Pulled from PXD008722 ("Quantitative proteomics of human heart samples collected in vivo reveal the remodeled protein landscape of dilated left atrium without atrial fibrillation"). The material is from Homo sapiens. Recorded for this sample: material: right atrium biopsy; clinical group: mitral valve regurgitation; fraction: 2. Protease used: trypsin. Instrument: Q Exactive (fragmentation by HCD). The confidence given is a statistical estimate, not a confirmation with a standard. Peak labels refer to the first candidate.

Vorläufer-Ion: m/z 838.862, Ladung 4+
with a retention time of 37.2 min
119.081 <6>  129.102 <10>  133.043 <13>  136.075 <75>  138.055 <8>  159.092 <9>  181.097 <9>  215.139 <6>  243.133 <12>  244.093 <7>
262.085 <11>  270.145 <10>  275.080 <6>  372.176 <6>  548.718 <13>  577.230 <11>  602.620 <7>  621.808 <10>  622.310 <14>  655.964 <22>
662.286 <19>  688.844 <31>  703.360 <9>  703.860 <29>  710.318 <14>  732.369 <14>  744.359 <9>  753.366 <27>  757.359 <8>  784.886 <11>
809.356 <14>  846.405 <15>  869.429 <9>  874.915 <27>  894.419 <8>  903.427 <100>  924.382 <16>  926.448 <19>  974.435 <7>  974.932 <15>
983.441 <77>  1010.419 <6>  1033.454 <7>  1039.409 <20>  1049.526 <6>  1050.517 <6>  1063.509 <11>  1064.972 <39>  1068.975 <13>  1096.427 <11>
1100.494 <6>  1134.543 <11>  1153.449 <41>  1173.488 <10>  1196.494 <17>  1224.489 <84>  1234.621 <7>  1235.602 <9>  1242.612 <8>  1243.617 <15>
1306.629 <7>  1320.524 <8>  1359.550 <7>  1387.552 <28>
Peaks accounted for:
- 129.102: y1-H2O
- 133.043: imm. C(cam)
- 136.075: imm. Y
- 159.092: imm. W
- 244.093: b3
- 262.085: internal C[Carbamidomethyl]T
- 275.080: internal C[Carbamidomethyl]GG
- 548.718: b10^2
- 577.230: b11^2
- 602.620: y18^3
- 655.964: y19^3
- 662.286: b6
- 688.844: y14^2
- 710.318: y20^3
- 732.369: y7
- 744.359: y15-H2O^2
- 753.366: y15^2
- 809.356: b7
- 846.405: y16^2
- 869.429: y8
- 874.915: y17^2
- 894.419: y18-H2O^2
- 903.427: y18^2
- 924.382: b8
- 926.448: y9
- 974.435: y19-H2O^2
- 974.932: y19-NH3^2
- 983.441: y19^2
- 1039.409: b9
- 1063.509: y10
- 1064.972: y20^2
- 1096.427: b10
- 1100.494: y21^2
- 1134.543: y11
- 1153.449: b11
- 1196.494: a12
- 1224.489: b12
- 1359.550: a13
- 1387.552: b13
What it could be:
1. [Acetyl]-SGGRFDFDDGGAYC[Carbamidomethyl]GGWEGGKAHGHGLC[Carbamidomethyl]TGPK, probability 99%
Theoretical neutral mass: 3351.4210 Da | Explained intensity: 79% | Bonds covered: 19 of 31 | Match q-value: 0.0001 | Organism: Homo sapiens | Order taken from the database: S1-G3, R4-D6, G19-K21, G26-K32